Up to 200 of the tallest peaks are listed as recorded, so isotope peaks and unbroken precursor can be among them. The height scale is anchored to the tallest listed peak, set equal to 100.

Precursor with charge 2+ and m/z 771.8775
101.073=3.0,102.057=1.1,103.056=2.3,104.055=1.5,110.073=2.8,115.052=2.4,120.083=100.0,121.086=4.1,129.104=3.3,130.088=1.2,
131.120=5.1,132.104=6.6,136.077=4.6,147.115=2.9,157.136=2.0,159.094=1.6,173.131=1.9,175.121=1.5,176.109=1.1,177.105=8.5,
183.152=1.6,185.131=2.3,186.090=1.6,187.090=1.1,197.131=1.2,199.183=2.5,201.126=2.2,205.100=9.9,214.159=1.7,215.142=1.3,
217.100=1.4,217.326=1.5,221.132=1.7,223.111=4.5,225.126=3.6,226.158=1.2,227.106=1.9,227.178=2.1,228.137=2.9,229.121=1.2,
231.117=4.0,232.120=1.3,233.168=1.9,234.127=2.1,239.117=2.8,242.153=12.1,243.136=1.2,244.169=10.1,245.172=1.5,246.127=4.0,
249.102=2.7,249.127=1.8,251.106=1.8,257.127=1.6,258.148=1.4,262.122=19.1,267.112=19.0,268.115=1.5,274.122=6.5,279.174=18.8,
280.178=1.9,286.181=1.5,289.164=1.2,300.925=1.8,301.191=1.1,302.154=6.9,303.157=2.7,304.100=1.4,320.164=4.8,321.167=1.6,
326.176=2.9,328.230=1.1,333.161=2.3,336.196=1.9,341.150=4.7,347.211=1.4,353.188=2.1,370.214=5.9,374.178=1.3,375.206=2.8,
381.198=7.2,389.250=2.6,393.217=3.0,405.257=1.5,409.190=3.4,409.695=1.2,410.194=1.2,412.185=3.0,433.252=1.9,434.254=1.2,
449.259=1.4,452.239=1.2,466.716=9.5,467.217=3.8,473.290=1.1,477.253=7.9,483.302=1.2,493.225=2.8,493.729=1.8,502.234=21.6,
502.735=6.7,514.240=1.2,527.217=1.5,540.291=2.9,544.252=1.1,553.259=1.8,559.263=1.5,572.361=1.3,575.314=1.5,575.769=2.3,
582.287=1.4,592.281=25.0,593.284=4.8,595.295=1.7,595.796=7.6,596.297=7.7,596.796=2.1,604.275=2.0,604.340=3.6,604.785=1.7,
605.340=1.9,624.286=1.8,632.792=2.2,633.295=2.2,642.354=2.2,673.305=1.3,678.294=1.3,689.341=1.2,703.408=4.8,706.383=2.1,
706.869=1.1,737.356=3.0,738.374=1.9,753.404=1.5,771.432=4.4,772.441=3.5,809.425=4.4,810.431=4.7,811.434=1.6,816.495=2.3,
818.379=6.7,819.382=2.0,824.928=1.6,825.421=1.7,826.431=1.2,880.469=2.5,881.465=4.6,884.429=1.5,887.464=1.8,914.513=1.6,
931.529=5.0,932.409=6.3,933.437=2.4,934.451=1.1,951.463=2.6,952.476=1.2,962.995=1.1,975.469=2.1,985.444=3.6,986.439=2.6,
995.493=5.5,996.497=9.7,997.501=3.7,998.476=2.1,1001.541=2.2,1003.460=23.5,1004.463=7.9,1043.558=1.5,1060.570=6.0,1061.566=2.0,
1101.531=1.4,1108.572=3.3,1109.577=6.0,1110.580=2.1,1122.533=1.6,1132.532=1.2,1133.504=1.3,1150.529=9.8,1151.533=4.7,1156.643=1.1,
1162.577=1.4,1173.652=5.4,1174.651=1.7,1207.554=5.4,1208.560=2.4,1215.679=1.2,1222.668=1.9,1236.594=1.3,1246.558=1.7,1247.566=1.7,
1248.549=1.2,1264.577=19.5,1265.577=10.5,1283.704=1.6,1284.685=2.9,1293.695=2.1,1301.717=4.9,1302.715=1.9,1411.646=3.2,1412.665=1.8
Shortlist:
  HEPIDPENAFGGFI | confident
Modified residues: none
Formula: C71H99N17O22
Mass error: +16.4 ppm
Bonds covered: 11 of 13
Measured neutral mass: 1541.740 Da
Stretches of unproven order: H1-E2, P3-I4
Peak annotations:
| m/z | ion |
|---|---|
| 120.083 | imm. F |
| 592.281 | b5 |
| 1003.460 | b9 |
| 502.234 | b9(2+) |
| 1264.577 | b12 |
| 262.122 | internal FGG |
| 267.112 | b2 |
| 279.174 | y2 |
| 1265.577 | b12 iso1 |
| 205.100 | internal FG |
| 1150.529 | b10 |
| 466.716 | b8(2+) |
| 177.105 | internal FG-CO |
| 477.253 | b4 |
| 1004.463 | b9 iso1 |
| 502.735 | b9(2+) iso1 |
| 818.379 | b7 |
| 132.104 | y1 |
| 1207.554 | b11 |
| 593.284 | b5 iso1 |
| 1151.533 | b10 iso1 |
| 341.150 | internal PEN |
| 121.086 | imm. F iso1 |
| 467.217 | b8(2+) iso1 |
| 985.444 | b9-H2O |
| 409.190 | internal FGGF |
| 1411.646 | b13 |
| 393.217 | y4 |
| 412.185 | internal PENA |
| 326.176 | internal PID |
| 540.291 | y5 |
| 239.117 | a2 |
| 110.073 | imm. H |
| 493.225 | b9-H2O(2+) |
| 375.206 | y4-H2O |
| 249.102 | b2-H2O |
| 951.463 | y9 |
| 986.439 | b9-H2O iso1 |
| 1208.560 | b11 iso1 |
| 115.052 | internal GG |
| 333.161 | internal NAF |
| 575.769 | b10(2+) |
| 632.792 | b12(2+) |
| 633.295 | b12(2+) iso1 |
| 201.126 | internal ID-CO |
| 975.469 | a9 |
| 604.275 | b11(2+) |
| 819.382 | b7 iso1 |
| 227.106 | internal EP |
| 280.178 | y2 iso1 |
| 336.196 | y3 |
| 493.729 | b9-H2O(2+) iso1 |
| 1247.566 | b12-H2O iso1 |
| 1246.558 | b12-H2O |
| 1122.533 | a10 |
| 186.090 | internal NA |
| 268.115 | b2 iso1 |
| 449.259 | a4 |
| 1133.504 | b10-NH3 |
| 410.194 | internal FGGF iso1 |
| 689.341 | b6 |
| 229.121 | internal ID |
| 102.057 | imm. E |
Another precursor seems to contribute: LQQLEDIVSQLEK/2 at m/z 771.93, with y1 147.115, b2 242.153, b3 370.214, b4 483.302, y5 604.340, y6 703.408, y7 816.495, y9 1060.570, y10 1173.652, y11 1301.717

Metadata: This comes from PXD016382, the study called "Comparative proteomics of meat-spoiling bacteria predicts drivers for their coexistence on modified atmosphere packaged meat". Sample details: material: bacterial cells; medium: meat simulation medium; time: exponential growth phase. Digestion was done with trypsin. Peptides were fragmented with HCD and the spectra were recorded on Q Exactive HF-X.